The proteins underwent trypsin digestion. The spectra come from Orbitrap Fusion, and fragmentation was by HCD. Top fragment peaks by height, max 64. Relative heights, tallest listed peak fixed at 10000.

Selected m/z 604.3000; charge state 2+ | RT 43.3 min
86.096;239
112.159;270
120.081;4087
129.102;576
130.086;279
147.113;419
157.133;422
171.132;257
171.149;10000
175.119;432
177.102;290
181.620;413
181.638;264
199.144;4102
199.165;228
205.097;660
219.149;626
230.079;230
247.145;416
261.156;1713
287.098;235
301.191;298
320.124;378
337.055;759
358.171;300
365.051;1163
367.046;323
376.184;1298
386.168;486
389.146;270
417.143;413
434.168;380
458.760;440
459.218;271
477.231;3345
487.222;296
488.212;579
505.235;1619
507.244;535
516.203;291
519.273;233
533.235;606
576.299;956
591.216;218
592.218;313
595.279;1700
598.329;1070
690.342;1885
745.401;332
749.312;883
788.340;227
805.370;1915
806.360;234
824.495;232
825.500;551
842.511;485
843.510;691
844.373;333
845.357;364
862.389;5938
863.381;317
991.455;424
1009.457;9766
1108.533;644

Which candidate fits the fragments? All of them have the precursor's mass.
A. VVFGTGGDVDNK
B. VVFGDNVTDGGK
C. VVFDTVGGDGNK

B. b and y ions that find a matching peak: 9 for A, 12 for B and 7 for C.

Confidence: confident, 99%
Ions assigned:
* 147.113 = y1
* 261.156 = y3
* 376.184 = y4
* 477.231 = y5
* 576.299 = y6
* 690.342 = y7
* 805.370 = y8
* 862.389 = y9
* 1009.457 = y10
* 505.235 = y10 2+
* 1108.533 = y11
* 199.144 = b2
* 129.102 = y1-H2O
* 130.086 = y1-NH3
* 358.171 = y4-H2O
* 459.218 = y5-H2O
* 788.340 = y8-NH3
* 844.373 = y9-H2O
* 845.357 = y9-NH3
* 991.455 = y10-H2O
* 171.149 = a2
* 177.102 = int FG-CO
* 205.097 = int FG
* 219.149 = int VF-CO
* 230.079 = int DN
* 247.145 = int VF
* 287.098 = int GDN
* 320.124 = int FGD
* 386.168 = int GDNV
* 434.168 = int FGDN
* 120.081 = F immonium